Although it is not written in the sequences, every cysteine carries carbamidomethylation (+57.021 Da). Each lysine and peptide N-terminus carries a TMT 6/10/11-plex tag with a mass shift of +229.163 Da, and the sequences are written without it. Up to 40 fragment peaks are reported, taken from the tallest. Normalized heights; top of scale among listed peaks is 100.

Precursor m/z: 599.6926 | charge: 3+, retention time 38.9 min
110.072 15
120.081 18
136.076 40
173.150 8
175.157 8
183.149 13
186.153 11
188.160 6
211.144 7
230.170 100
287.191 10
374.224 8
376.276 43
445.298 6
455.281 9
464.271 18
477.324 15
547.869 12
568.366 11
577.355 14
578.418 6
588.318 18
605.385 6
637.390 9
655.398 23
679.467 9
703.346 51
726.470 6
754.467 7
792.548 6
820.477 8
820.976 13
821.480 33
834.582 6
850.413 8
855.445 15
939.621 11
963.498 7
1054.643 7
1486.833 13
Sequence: GSVDDFLTKK (98%)
Modifications: only the fixed ones | Calculated mass: 1796.0652 Da | Intensity explained: 48% | Cleavages seen: 7 of 9 | From protein: Serotransferrin (tfa, B8JL43) | Observed mass: 1796.056 Da
Peak identities:
110.072 15 unknown
120.081 18 imm. F
136.076 40 unknown
173.150 8 unknown
175.157 8 unknown
183.149 13 unknown
186.153 11 unknown
188.160 6 unknown
211.144 7 unknown
230.170 100 intact tag
287.191 10 b1
374.224 8 b2
376.276 43 y1
445.298 6 a3
455.281 9 b3-H2O
464.271 18 unknown
477.324 15 unknown
547.869 12 y5^2+
568.366 11 unknown
577.355 14 unknown
578.418 6 unknown
588.318 18 b4
605.385 6 y6^2+
637.390 9 unknown
655.398 23 unknown
679.467 9 unknown
703.346 51 b5
726.470 6 unknown
754.467 7 unknown
792.548 6 unknown
820.477 8 unknown
820.976 13 unknown
821.480 33 unknown
834.582 6 y3
850.413 8 b6
855.445 15 unknown
939.621 11 unknown
963.498 7 b7
1054.643 7 unknown
1486.833 13 unknown

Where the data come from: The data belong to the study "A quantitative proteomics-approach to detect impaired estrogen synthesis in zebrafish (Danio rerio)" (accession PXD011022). The biological material was derived from Danio rerio. Sample details: material: testis; time: 21 days exposure. Digestion: trypsin. Spectra were acquired on Q Exactive.